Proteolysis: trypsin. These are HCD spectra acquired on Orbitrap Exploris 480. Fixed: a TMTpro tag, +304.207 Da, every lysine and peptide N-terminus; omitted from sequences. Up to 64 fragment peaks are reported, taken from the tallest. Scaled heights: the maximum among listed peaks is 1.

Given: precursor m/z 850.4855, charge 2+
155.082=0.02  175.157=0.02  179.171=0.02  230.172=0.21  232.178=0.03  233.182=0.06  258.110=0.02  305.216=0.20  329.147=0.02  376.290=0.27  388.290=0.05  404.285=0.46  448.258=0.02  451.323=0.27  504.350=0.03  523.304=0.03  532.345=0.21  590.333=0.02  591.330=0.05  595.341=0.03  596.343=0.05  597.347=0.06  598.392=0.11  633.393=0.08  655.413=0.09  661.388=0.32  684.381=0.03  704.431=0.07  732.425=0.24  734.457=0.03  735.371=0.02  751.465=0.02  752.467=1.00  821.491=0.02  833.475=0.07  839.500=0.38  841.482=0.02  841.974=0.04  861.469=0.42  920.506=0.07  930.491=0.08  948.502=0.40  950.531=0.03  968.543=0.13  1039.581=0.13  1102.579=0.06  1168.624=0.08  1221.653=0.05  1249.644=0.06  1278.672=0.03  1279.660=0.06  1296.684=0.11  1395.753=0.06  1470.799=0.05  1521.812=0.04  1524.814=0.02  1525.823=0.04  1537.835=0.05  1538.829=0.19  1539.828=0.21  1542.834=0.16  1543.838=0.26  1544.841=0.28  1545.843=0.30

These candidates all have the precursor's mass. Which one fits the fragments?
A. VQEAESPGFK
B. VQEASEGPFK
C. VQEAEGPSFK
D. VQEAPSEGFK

VQEAESPGFK, candidate A. The number of matched b and y ions is 17 for A, 14 for B, 14 for C and 13 for D.

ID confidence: 0.99
Assigned peaks: y4 (752.467) | b1 (404.285) | b5 (861.469) | b6 (948.502) | y5 (839.500) | b3 (661.388) | y1 (451.323) | a1 (376.290) | b4 (732.425) | b2 (532.345) | intact tag (305.216) | y7 (1039.581) | y6 (968.543) | y2 (598.392) | y9 (1296.684) | y3 (655.413) | y8 (1168.624) | b6-18 (930.491) | a3 (633.393) | a6 (920.506) | a4 (704.431) | a5 (833.475) | y9-17 (1279.660) | b9 (1249.644) | b8 (1102.579) | a9 (1221.653) | prec-17^2 (841.974) | a2 (504.350) | y6-18 (950.531) | y9-18 (1278.672) | y4-18 (734.457) | prec-18^2 (841.482) | y5-18 (821.491) | int QE (258.110) | int PG (155.082) | int QEA (329.147)